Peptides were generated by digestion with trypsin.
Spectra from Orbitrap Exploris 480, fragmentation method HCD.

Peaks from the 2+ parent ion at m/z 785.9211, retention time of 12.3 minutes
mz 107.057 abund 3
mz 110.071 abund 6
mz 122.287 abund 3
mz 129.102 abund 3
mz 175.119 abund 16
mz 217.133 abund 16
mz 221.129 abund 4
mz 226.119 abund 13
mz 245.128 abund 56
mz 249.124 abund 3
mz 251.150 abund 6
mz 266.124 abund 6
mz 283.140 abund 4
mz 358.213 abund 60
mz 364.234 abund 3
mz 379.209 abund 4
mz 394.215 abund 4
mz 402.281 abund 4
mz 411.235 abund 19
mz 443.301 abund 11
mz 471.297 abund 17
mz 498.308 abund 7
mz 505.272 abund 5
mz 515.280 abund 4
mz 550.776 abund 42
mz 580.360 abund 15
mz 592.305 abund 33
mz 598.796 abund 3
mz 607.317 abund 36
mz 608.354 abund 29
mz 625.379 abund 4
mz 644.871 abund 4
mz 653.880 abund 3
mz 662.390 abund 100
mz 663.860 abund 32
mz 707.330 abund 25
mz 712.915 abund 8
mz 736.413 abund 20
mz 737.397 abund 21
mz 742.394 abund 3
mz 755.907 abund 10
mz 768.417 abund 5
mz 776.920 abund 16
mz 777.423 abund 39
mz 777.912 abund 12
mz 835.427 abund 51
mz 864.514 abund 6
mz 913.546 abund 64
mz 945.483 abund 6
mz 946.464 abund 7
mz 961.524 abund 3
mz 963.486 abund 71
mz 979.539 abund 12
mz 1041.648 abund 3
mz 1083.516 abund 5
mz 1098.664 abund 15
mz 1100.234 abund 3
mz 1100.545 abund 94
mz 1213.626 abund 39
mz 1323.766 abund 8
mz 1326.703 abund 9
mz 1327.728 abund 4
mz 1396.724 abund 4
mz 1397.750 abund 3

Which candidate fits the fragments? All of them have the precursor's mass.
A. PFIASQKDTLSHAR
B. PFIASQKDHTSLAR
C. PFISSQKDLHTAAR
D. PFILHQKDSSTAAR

The peptide is PFILHQKDSSTAAR (D). Matches among the b and y ions: 9 for A, 9 for B, 9 for C and 21 for D.

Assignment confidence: 0.99
Assigned peaks:
y10+: 1100.545
y9+: 963.486
b3+: 358.213
b2+: 245.128
y8+: 835.427
y10++: 550.776
y11+: 1213.626
y11++: 607.317
y6+: 592.305
y12++: 663.860
b5+: 608.354
y7+: 707.330
y13++: 737.397
b6+: 736.413
b4+: 471.297
y1+: 175.119
a2+: 217.133
precursor-H2O++: 776.920
a5+: 580.360
b8+: 979.539
a4+: 443.301
y12+: 1326.703
y9-NH3+: 946.464
immonium H: 110.071
internal HQ: 266.124
y9-H2O+: 945.483
b7+: 864.514
internal LH: 251.150
y10-NH3+: 1083.516
y5+: 505.272
b13+: 1396.724
internal LHQ: 379.209
b8-H2O+: 961.524
internal ILH: 364.234
Likely also present: FTPQGKPVVTDVKR (2+, m/z 786.45): b2+ 249.124, y3+ 402.281, y8+ 913.546, y9+ 1041.648, y10+ 1098.664, y12+ 1323.766